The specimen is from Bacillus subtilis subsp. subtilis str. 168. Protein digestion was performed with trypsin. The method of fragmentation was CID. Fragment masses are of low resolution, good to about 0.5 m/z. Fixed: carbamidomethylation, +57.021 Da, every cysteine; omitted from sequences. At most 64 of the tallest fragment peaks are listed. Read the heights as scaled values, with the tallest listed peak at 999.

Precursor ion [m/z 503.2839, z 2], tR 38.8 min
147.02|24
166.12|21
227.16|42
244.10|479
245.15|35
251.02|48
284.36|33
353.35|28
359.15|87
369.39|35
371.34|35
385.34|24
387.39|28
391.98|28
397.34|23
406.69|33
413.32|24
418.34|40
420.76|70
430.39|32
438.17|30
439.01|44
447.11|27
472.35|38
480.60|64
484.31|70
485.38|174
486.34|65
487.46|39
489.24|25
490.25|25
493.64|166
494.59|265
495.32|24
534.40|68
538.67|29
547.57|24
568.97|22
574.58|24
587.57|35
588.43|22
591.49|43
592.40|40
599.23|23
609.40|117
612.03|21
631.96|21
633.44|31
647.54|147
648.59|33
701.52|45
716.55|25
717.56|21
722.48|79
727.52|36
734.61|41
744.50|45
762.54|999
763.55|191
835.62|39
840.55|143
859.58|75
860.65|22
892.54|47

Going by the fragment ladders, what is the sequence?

Taking the precursor at m/z 503.2839 with its charge of 2+, we get a neutral mass of 1004.553 Da.

y ladder, starting at 19.018 for water plus a proton, read from the C-terminus:
y2 244.10: +225.08 = a gap (could be K/Q + P, in either order)
y3 359.15: +115.05 = D
y4 472.35: +113.20 = L/I
y5 609.40: +137.05 = H
y6 722.48: +113.08 = L/I
y7 835.62: +113.14 = L/I
y8 892.54: +56.92 = G
Going from the last y ion to the whole peptide (MH+): 113.02 = L/I

The b ladder begins at 1.007 (a proton) and is read from the N-terminus:
b(n) 284.36: +283.35 = a gap (could be P + W, in either order)
b(n) 397.34: +112.98 = L/I
b(n) 534.40: +137.06 = H
b(n) 647.54: +113.14 = L/I
b(n) 762.54: +115.00 = D
b(n) 859.58: +97.04 = P
Interval from the last b ion to the full peptide (MH+ less H2O): 127.97 = K/Q

It matches LGLIHIDPQ, which is 1004.565 Da by calculation. The mass differences alone cannot distinguish L from I or K from Q.

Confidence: 0.90
Assignments: y2 244.10 | y3 359.15 | y4 472.35 | y5 609.40 | y6 722.48 | y7 835.62 | y8 892.54 | b3 284.36 | b4 397.34 | b5 534.40 | b6 647.54 | b7 762.54 | b8 859.58 | y2-NH3 227.16 | b7-H2O 744.50 | a4 369.39 | p-H2O^2 494.59 | b6 13C 648.59 | b7 13C 763.55 | b8 13C 860.65